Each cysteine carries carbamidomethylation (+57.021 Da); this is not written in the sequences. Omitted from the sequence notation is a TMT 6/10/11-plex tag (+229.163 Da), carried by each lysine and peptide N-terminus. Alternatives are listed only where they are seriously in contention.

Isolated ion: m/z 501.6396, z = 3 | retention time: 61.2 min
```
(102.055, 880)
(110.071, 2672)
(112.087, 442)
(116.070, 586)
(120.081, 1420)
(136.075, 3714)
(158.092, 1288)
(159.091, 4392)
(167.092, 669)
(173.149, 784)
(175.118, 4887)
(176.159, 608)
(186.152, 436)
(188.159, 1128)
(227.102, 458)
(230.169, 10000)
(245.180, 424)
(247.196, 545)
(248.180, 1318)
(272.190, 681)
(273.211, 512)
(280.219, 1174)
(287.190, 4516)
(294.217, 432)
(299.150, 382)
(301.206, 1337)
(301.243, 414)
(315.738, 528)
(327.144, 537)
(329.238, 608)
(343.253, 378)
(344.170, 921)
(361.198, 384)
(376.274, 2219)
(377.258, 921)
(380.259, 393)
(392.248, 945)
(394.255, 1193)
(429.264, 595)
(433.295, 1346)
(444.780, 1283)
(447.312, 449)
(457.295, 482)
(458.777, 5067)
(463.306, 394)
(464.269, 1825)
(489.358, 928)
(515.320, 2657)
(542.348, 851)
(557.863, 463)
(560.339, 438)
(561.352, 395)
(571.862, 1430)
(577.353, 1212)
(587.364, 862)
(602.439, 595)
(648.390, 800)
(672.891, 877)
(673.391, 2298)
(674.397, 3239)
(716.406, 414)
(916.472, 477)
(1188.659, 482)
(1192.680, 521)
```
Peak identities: [(230.169, "whole tag"), (458.777, "b4^2"), (175.118, "y1"), (159.091, "Imm-W"), (515.320, "b5^2"), (571.862, "b6^2"), (158.092, "y1-NH3"), (394.255, "b3^2"), (344.170, "y2-NH3"), (102.055, "Imm-E"), (587.364, "y4"), (112.087, "Imm-R-NH3"), (294.217, "b1^2"), (716.406, "y5"), (361.198, "y2")]
Top candidate: KAEELLWR
Reliability: near certain, 99%
Monoisotopic mass: 1501.9022 Da
Mass error: -3.5 ppm
Matched intensity: 41%
Bonds covered: 6 of 7
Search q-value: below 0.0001

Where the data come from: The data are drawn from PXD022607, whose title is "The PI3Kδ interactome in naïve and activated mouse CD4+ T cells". The sample derives from Mus musculus. Conditions of this sample: material: CD4+ T cell blasts; extract: streptavidin affinity purification; mixed: p110δ-AviTag vs control pull-down, unstimulated vs TCR-stimulated. Protease for the digest: trypsin. The mass spectrometer used was Q Exactive Plus, with HCD as the fragmentation method.